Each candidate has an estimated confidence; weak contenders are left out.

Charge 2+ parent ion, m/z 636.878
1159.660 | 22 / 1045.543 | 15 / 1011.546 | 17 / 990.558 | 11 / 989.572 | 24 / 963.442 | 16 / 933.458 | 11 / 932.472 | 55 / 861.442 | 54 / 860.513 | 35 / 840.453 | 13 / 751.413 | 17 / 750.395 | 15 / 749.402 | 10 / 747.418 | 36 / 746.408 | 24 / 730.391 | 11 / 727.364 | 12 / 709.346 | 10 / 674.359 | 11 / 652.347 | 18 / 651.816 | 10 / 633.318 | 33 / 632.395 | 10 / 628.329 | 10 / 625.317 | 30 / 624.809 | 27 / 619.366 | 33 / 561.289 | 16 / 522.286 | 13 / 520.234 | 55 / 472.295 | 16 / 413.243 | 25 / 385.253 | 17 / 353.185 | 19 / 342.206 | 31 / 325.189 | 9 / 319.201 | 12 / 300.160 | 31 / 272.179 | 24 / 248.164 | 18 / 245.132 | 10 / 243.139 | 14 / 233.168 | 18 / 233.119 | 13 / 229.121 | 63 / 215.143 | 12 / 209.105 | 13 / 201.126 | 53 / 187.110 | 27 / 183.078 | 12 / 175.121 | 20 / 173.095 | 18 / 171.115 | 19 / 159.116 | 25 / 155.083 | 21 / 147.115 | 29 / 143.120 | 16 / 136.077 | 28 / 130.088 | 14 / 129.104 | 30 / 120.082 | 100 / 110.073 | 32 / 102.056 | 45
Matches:
1. IGLELQFSIPR (98%)
Molecular formula: C59H97N15O16
Organism: Homo sapiens
Observed mass: 1271.741 Da
Cleavage: one end was not made by the enzyme
Order not fixed by the main ion series: none
Peak labels: 102.056 [immonium E], 120.082 [immonium F], 143.120 [a2+], 171.115 [b2+], 175.121 [y1+], 272.179 [y2+], 300.160 [GLE internal], 385.253 [y3+], 413.243 [b4+], 472.295 [y4+], 619.366 [y5+], 730.391 [y6-NH3+], 747.418 [y6+], 860.513 [y7+], 989.572 [y8+], 1159.660 [y10+]

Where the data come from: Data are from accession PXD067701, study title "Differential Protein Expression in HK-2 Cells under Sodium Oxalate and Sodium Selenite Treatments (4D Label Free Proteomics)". The sample was sourced from Homo sapiens. Experimental condition: strain: HK-2; material: cells. Proteins were digested with trypsin. Spectra were acquired by HCD fragmentation; the instrument was Q Exactive.